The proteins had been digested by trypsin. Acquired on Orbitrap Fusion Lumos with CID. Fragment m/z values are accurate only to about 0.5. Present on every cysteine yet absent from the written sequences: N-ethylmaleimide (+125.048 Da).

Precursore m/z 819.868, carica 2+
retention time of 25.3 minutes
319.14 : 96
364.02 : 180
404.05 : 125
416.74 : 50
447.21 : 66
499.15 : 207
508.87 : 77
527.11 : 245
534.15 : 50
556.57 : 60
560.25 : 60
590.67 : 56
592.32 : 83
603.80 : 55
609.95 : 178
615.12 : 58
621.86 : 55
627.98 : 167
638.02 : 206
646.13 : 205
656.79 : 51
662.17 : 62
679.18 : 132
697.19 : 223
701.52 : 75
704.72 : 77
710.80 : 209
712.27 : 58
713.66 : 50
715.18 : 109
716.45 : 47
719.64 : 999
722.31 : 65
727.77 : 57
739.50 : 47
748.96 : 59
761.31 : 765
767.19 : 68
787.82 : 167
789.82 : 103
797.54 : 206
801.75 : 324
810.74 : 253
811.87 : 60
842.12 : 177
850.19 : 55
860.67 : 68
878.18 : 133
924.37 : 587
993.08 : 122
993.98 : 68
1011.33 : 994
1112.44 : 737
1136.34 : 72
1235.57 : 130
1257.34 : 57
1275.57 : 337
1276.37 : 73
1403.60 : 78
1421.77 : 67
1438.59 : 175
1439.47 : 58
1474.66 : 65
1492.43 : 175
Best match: SIYYTSYDNQDAAK, almost certain, 99%
Mods: none
Chemical formula: C72H103N17O27
Calculated mass: 1637.7209 Da
Matched intensity: 68%
Cleavages seen: 9 of 13
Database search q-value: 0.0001
Precursor neutral mass: 1637.721 Da
Order not shown by the fragments: S1-I2, N9-Q10, D11-A13
Interpreted peaks: y4+ (404.05), y6+ (646.13), y7+ (761.31), y8+ (924.37), y9+ (1011.33), y10+ (1112.44), y10++ (556.57), y11+ (1275.57), y12+ (1438.59), y12++ (719.64), b3+ (364.02), b4+ (527.11), b5+ (627.98), b6+ (715.18), b7+ (878.18), b10+ (1235.57), b13+ (1492.43), y11-H2O+ (1257.34), y12-H2O++ (710.80), b6-H2O+ (697.19), b12-H2O+ (1403.60), b13-H2O+ (1474.66), a4+ (499.15), precursor-H2O++ (810.74), y12+ isotope (1439.47)